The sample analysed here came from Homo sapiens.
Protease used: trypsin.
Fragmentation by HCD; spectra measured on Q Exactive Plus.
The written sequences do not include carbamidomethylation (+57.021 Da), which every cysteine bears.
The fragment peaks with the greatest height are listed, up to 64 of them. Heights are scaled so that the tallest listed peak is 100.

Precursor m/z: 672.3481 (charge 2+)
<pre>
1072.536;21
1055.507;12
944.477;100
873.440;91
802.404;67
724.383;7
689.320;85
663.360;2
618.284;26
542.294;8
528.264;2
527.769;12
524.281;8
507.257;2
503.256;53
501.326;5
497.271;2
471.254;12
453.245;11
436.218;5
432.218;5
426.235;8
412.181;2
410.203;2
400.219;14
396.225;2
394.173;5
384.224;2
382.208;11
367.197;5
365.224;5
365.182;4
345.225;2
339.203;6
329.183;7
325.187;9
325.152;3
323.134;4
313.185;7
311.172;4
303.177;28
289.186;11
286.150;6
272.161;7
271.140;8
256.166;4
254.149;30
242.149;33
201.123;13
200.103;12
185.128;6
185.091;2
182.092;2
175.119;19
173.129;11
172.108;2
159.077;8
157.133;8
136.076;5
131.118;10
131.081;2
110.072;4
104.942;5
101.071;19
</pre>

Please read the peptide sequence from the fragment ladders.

The precursor, m/z 672.3481 with charge state 2+, has neutral mass 1342.682 Da.

From the C-terminus, the y series, with water plus one proton (19.018) as its origin:
y1 175.119: +156.101 = R
y2 303.177: +128.058 = Q
y3 432.218: +129.041 = E
y4 503.256: +71.038 = A
y5 618.284: +115.028 = D
y6 689.320: +71.036 = A
y7 802.404: +113.084 = L/I
y8 873.440: +71.036 = A
y9 944.477: +71.037 = A
y10 1072.536: +128.059 = Q
MH+ minus the last y ion: 271.15 = a stretch that the mass alone does not identify

b-ion ladder, read starting at the N-terminus, from a single proton (1.007):
b2 159.077: +158.070 = a gap, perhaps A + S, or G + T
b3 272.161: +113.084 = L/I
b4 400.219: +128.058 = Q
b5 471.254: +71.035 = A
b6 542.294: +71.040 = A

That gives (158.070 Da)LQAALADAEQR; these steps do not settle the rest. Any L could be I.

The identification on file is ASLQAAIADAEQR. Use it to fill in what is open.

158.070: AS, 158.069 by calculation
The peptide's calculated mass is 1342.684 Da.

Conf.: 99%
Fragment annotation: 944.477 is y9 | 873.440 is y8 | 689.320 is y6 | 802.404 is y7 | 503.256 is y4 | 242.149 is internal-LQ | 254.149 is b3-H2O | 303.177 is y2 | 618.284 is y5 | 1072.536 is y10 | 175.119 is y1 | 101.071 is immonium Q | 400.219 is b4 | 201.123 is internal-SL | 471.254 is b5 | 200.103 is internal-QA | 527.769 is y10-H2O++ | 1055.507 is y10-NH3 | 453.245 is b5-H2O | 173.129 is internal-SL-CO | 382.208 is b4-H2O | 524.281 is b6-H2O | 542.294 is b6 | 159.077 is b2 | 271.140 is internal-QAA | 157.133 is internal-AI-CO | 272.161 is b3 | 329.183 is internal-SLQ | 313.185 is internal-LQA | 185.128 is internal-AI | 286.150 is y2-NH3 | 432.218 is y3 | 311.172 is internal-SLQ-H2O | 256.166 is internal-AAI | 172.108 is internal-QA-CO | 528.264 is y10-NH3++ | 131.081 is a2 | 384.224 is internal-LQAA